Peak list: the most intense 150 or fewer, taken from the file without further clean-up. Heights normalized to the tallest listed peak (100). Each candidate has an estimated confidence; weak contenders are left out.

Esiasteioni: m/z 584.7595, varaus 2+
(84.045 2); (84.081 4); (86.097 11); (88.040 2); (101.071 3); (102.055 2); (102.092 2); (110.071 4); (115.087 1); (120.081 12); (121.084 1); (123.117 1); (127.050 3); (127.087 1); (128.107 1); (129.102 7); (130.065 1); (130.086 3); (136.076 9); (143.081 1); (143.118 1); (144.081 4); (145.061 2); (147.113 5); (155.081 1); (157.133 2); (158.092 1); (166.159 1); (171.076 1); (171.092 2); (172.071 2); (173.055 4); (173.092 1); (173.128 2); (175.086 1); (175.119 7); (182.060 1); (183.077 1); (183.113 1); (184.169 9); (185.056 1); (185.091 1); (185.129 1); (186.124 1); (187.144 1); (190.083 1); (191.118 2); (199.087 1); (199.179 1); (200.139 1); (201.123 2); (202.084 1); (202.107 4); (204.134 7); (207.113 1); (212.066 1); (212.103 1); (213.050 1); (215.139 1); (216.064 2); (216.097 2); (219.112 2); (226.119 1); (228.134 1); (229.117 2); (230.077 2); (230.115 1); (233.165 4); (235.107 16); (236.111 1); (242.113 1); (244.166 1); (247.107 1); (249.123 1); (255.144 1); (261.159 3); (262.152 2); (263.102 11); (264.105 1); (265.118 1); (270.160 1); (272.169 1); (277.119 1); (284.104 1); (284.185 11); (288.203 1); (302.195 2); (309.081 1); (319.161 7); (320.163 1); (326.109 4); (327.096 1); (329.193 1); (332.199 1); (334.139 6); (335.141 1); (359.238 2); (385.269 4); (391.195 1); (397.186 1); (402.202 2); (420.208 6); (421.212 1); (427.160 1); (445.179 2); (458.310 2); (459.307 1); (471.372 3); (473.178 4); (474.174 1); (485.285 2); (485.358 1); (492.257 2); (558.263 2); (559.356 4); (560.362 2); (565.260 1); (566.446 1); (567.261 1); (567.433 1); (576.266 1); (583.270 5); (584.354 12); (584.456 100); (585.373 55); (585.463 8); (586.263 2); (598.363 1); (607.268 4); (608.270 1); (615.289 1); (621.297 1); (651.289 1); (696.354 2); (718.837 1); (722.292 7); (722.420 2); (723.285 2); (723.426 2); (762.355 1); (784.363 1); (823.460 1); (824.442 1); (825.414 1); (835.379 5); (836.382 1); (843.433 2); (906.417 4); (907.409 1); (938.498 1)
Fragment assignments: 235.107: a2+, 120.081: imm(F), 263.102: b2+, 86.097: imm(L/I), 722.292: y6+, 175.119: y1+, 334.139: b3+, 835.379: y7+, 906.417: y8+, 607.268: y5+, 84.045: imm(E-H2O), 262.152: y2+, 102.055: imm(E), 88.040: a1+, 836.382: y7+ 13C, 236.111: a2+ 13C, 391.195: y3+, 121.084: imm(F) 13C, 608.270: y5+ 13C, 158.092: y1-NH3+, 264.105: b2+ 13C, 332.199: int FAL, 335.141: b3+ 13C
Ranked matches:
1) DFALDSEESR (confident)
Modified residues: none
Calculated mass: 1167.5044 Da
Precursor error: +0.0 ppm
Matched intensity: 19%
Bond coverage: 7 of 9
Protein match: CCR4-NOT transcription complex subunit 1 (Cnot1, Q6ZQ08)
Protein positions: 1426-1435
Taxon: Mus musculus
Precursor neutral mass: 1167.504 Da

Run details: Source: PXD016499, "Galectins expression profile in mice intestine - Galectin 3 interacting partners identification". Organism of origin: Mus musculus. Recorded for this sample: strain: C57BL/6; material: jejunum enterocytes. Protease for the digest: trypsin. Fragmentation was carried out by HCD.